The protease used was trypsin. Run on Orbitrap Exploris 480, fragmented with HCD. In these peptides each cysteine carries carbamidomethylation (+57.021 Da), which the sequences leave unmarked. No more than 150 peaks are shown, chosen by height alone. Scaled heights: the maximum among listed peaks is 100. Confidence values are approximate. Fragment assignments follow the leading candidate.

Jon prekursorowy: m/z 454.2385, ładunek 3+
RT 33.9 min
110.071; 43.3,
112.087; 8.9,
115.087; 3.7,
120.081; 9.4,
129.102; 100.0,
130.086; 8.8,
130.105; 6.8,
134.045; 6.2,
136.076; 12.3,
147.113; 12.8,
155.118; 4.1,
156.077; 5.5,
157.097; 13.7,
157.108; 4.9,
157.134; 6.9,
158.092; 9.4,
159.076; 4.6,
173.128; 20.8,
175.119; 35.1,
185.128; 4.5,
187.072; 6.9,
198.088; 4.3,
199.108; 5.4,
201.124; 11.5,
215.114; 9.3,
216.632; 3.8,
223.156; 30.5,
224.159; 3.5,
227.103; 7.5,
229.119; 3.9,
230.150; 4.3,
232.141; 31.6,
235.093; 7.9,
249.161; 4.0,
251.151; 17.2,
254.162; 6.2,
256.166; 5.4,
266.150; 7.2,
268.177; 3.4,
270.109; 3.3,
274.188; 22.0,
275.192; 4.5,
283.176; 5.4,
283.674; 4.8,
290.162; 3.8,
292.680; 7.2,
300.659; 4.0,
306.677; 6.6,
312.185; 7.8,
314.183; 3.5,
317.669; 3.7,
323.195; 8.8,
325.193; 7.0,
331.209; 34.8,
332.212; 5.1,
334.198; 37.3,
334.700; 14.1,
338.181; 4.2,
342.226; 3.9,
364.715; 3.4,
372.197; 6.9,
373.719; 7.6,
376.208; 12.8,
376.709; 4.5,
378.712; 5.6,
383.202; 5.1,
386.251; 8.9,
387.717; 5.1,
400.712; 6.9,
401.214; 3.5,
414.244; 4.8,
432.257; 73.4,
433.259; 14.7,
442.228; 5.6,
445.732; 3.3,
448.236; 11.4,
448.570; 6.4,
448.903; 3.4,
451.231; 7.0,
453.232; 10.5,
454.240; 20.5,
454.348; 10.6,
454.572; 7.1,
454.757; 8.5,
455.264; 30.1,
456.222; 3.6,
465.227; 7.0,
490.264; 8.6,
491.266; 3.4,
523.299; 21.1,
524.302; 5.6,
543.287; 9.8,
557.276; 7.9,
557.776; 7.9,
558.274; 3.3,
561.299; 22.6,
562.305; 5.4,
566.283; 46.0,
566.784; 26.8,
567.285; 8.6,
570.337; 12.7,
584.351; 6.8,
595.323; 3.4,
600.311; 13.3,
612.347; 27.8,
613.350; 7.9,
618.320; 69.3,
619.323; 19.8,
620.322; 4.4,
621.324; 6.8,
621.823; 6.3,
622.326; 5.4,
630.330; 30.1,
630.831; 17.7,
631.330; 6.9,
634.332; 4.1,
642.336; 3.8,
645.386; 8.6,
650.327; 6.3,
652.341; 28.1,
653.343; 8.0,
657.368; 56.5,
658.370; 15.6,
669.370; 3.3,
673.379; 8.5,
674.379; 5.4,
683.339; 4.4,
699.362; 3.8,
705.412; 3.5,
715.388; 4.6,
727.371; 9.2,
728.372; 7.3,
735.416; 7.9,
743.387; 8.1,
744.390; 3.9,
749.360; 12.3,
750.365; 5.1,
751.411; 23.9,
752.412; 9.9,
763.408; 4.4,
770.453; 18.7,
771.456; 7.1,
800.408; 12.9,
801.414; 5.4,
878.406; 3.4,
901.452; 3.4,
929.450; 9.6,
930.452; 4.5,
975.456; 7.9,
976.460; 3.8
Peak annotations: 175.119: y1 +R, 232.141: y2 +G, 331.209: y3 +V, 432.257: y4 +T, 216.632: y4^2, 561.299: y5 +E, 618.320: y6 +G, 749.360: y7 +M, 878.406: y8 +E, 975.456: y9 +P, 566.283: y10^2 +R, 630.330: y11^2 +K, 230.150: b2 +TK, 386.251: b3 +R, 612.347: b5 +PE, 306.677: b5^2, 743.387: b6 +M, 372.197: b6^2, 800.408: b7 +G, 400.712: b7^2, 929.450: b8 +E, 465.227: b8^2, 157.108: y1-H2O, 158.092: y1-NH3, 215.114: y2-NH3, 314.183: y3-NH3, 414.244: y4-H2O, 543.287: y5-H2O, 600.311: y6-H2O, 300.659: y6-H2O^2, 557.276: y10-H2O^2, 621.324: y11-H2O^2, 595.323: b5-NH3, 456.222: b8-H2O^2, 584.351: a5, 715.388: a6, 901.452: a8, 448.236: prec-H2O^3, 454.240: prec^3, 129.102: VG-CO internal, 157.097: VG internal, 159.076: GE-CO internal, 173.128: TV-CO internal, 187.072: GE internal, 199.108: PE-CO internal, 201.124: TV internal, 227.103: PE internal, 254.162: RP internal, 383.202: RPE internal, 112.087: R-NH3 immonium, 130.105: VG-CO internal+i, 332.212: y3+i, 401.214: b7^2+i, 433.259: y4+i, 448.570: prec-H2O^3+i, 448.903: prec-H2O^3+2i, 454.572: prec^3+i, 557.776: y10-H2O^2+i, 558.274: y10-H2O^2+2i, 562.305: y5+i, 566.784: y10^2+i, 567.285: y10^2+2i, 613.350: b5+i, 619.323: y6+i, 620.322: y6+2i, 621.823: y11-H2O^2+i, 622.326: y11-H2O^2+2i, 630.831: y11^2+i, 631.330: y11^2+2i, 744.390: b6+i, 750.365: y7+i, 801.414: b7+i, 930.452: b8+i, 976.460: y9+i
Ranked matches:
1. TKRPEMGETVGR | high, 99%
Mods: none | Calculated mass: 1359.6929 Da | Precursor mass error: +0.6 ppm | Explained intensity: 56% | Bond coverage: 11 of 11 | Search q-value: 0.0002 | Neutral mass: 1359.694 Da